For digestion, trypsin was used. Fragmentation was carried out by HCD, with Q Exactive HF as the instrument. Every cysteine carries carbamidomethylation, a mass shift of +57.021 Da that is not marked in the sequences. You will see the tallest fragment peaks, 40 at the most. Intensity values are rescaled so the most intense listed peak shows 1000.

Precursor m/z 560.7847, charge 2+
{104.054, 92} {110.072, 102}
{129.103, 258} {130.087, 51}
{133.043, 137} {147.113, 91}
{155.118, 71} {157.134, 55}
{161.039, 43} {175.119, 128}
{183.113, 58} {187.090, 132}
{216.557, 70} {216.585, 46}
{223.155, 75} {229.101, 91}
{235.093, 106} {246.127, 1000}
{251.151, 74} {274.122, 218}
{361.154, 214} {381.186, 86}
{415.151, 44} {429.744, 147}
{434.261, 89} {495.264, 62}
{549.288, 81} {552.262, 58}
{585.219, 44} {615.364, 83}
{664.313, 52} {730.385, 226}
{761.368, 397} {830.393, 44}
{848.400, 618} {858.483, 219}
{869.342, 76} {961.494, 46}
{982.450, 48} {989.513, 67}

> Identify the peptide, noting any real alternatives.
{"MMKDNNLVR": "99%"}

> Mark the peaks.
104.054 imm. M
175.119 y1+
235.093 a2+
429.744 y7++
495.264 y8++
615.364 y5+
730.385 y6+
858.483 y7+
989.513 y8+
Likely co-fragmented peptide: CLSPDDSTVK, charge 2, m/z 561.26; its peaks: y1+ 147.113, b2+ 274.122, b3+ 361.154, y4+ 434.261, y5+ 549.288, y6+ 664.313, y7+ 761.368, y8+ 848.400